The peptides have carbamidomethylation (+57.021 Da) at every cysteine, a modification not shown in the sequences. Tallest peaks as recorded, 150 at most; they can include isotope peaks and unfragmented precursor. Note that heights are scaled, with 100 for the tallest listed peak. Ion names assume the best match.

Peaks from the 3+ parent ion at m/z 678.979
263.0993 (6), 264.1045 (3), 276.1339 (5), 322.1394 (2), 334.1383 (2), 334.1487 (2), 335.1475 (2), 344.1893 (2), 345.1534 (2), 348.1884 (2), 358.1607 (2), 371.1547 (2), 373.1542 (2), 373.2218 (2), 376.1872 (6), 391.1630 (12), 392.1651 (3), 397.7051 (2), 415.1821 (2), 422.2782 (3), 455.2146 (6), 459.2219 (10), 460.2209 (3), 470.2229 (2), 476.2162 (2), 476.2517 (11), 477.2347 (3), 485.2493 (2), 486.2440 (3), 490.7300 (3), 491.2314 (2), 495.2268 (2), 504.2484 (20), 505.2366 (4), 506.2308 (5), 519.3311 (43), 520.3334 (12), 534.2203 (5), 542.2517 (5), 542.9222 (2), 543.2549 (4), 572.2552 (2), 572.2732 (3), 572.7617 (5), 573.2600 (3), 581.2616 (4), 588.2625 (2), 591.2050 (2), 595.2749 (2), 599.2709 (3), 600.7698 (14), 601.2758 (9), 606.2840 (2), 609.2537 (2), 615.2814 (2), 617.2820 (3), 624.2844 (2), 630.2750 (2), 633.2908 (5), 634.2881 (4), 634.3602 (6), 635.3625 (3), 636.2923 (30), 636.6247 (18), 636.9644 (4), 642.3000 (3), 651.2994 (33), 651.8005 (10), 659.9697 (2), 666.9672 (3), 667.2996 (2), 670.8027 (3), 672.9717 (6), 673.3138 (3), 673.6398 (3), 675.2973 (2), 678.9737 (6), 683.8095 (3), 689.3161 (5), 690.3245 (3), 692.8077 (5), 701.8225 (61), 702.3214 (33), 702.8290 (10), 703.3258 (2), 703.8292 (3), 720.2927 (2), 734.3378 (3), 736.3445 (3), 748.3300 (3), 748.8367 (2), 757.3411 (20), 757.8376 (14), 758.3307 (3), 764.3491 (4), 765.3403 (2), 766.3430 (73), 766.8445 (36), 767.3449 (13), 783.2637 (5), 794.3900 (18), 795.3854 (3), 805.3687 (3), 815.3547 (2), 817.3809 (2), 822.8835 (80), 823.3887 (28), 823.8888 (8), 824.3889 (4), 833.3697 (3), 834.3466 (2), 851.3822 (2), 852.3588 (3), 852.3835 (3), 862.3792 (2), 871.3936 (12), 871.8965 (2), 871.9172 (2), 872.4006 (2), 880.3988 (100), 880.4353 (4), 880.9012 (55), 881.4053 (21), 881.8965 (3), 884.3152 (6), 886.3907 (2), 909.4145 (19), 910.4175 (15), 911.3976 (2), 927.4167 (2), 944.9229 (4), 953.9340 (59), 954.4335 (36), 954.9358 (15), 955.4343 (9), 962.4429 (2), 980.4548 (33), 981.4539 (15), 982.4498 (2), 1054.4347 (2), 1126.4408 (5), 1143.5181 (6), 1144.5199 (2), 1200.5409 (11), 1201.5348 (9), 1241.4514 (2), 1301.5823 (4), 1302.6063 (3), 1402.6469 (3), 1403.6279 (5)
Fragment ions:
276.1339,b3
322.1394,internal TGY
334.1383,internal AFD
358.1607,internal DLE
373.1542,b4-H2O
373.2218,internal PFK
376.1872,internal FDL
391.1630,b4
392.1651,b4 M+1
422.2782,y3
455.2146,y7²⁺
476.2517,a5
490.7300,y8²⁺
491.2314,y8²⁺ M+1
504.2484,b5
519.3311,y4
520.3334,y4 M+1
600.7698,y10²⁺
601.2758,y10²⁺ M+1
615.2814,b6-H2O
633.2908,b6
634.2881,b6 M+1
634.3602,y5
635.3625,y5 M+1
636.2923,y16³⁺
636.6247,y16³⁺ M+1
636.9644,y16³⁺ M+2
651.2994,y11²⁺
651.8005,y11²⁺ M+1
659.9697,y17³⁺
672.9717,prec-H2O³⁺
678.9737,prec³⁺
701.8225,y12²⁺
702.3214,y12²⁺ M+1
702.8290,y12²⁺ M+2
703.3258,y12²⁺ M+3
734.3378,b7
757.3411,y13-H2O²⁺
757.8376,y13-H2O²⁺ M+1
766.3430,y13²⁺
766.8445,y13²⁺ M+1
767.3449,y13²⁺ M+2
794.3900,y6
817.3809,b8-H2O
822.8835,y14²⁺
823.3887,y14²⁺ M+1
823.8888,y14²⁺ M+2
824.3889,y14²⁺ M+3
871.3936,y15-H2O²⁺
871.8965,y15-H2O²⁺ M+1
872.4006,y15-H2O²⁺ M+2
880.3988,y15²⁺
880.9012,y15²⁺ M+1
881.4053,y15²⁺ M+2
909.4145,y7
910.4175,y7 M+1
953.9340,y16²⁺
954.4335,y16²⁺ M+1
954.9358,y16²⁺ M+2
955.4343,y16²⁺ M+3
962.4429,y8-H2O
980.4548,y8
981.4539,y8 M+1
982.4498,y8 M+2
1143.5181,y9
1144.5199,y9 M+1
1200.5409,y10
1201.5348,y10 M+1
1301.5823,y11
1402.6469,y12
First choice: GAFDLETTGYADCDPFKK, 99%
Modified residues: only the fixed ones
Chemical formula: C90H131N21O31S
Monoisotopic mass: 2033.9041 Da
Bonds covered: 15 of 17
Observed mass: 2033.915 Da

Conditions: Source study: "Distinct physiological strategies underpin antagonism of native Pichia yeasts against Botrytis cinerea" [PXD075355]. Species listed for the study: Pichia kudriavzevii and Pichia kluyveri. Recorded for this sample: material: cells from culture; treatment: mono-culture. Enzymatic digestion was performed using trypsin. The instrument in this experiment was timsTOF Pro.